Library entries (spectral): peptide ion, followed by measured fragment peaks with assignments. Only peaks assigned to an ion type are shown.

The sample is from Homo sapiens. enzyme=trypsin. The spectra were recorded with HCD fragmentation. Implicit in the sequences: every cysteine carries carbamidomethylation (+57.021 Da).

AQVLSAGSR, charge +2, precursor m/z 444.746
112.087 52 immonium R-NH3
117.066 63 internal-GS-CO
145.060 54 internal-GS
158.092 73 y1-NH3
175.118 277 y1
183.076 308 b2-NH3
200.102 698 b2
245.124 39 y2-NH3
299.170 135 b3
302.145 56 y3-NH3
319.171 64 y3
373.181 37 y4-NH3
390.207 92 y4
400.223 59 y8-H2O 2+
435.741 109 parent-H2O 2+
460.213 43 y5-NH3
477.240 473 y5
572.315 37 y6-H2O
590.323 737 y6
671.379 39 y7-H2O
689.391 999 y7
800.423 113 y8-NH3
Conf.: firm, 99%

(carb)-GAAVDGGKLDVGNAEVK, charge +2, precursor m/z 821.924
147.113 173 y1
172.071 428 b2
215.113 76 a3
243.108 999 b3
246.181 258 y2
342.177 223 b4
357.214 70 y3-H2O
446.259 74 y4
593.825 203 y12 2+
617.324 264 y6
651.339 138 y13 2+
699.333 169 b8
700.869 155 y14 2+
716.394 257 y7
736.390 155 y15 2+
795.394 64 b9-NH3
812.420 219 b9
813.410 540 parent-NH3 2+
831.418 216 y8
944.504 326 y9
1072.596 74 y10
1129.621 120 y11
1186.641 304 y12
1284.651 93 y13-NH3
1301.667 484 y13
1397.667 91 b15
1400.741 157 y14
Conf.: firm, 99%